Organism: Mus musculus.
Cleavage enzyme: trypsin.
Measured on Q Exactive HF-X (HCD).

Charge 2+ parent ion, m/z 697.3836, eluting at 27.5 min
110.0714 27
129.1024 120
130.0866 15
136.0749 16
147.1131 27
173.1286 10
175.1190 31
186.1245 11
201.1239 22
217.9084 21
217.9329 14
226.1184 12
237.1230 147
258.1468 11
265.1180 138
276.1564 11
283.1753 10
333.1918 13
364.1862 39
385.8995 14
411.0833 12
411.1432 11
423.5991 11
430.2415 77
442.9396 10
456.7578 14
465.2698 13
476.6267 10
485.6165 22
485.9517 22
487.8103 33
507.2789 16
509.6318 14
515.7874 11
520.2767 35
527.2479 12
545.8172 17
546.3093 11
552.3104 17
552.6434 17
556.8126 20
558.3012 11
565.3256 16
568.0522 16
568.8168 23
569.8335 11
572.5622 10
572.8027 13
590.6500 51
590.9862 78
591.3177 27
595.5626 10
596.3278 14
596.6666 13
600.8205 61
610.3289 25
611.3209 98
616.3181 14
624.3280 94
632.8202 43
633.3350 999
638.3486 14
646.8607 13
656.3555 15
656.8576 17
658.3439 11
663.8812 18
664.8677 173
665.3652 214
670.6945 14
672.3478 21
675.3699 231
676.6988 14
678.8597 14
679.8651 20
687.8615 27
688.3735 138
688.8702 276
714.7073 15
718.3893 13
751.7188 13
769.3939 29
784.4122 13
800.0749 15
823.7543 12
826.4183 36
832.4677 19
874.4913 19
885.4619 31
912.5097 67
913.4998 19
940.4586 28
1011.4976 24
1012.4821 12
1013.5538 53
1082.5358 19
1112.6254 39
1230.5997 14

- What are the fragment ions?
  147.1131: y1+ +K, 276.1564: y2+ +E, 520.2767: y4+ +PF, 832.4677: y6+ +RR, 465.2698: y7++ +P, 515.7874: y8++ +T, 565.3256: y9++ +V, 646.8607: y10++ +Y, 265.1180: b2+ +TY, 364.1862: b3+ +V, 718.3893: b6+ +TPR, 874.4913: b7+ +R, 624.3280: b10++ +PFE, 129.1024: y1-H2O+, 130.0866: y1-NH3+, 258.1468: y2-H2O+, 912.5097: y7-NH3+, 456.7578: y7-NH3++, 1013.5538: y8-NH3+, 507.2789: y8-NH3++, 1112.6254: y9-NH3+, 556.8126: y9-NH3++, 638.3486: y10-NH3++, 237.1230: a2+, 688.3735: prec-H2O++, 688.8702: prec-NH3++, 136.0749: immonium Y

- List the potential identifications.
  - TYVTPRRPFEK: near certain, 99%

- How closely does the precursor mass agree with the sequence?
  The calculated value is m/z 697.3830, and the resulting error is +0.9 ppm.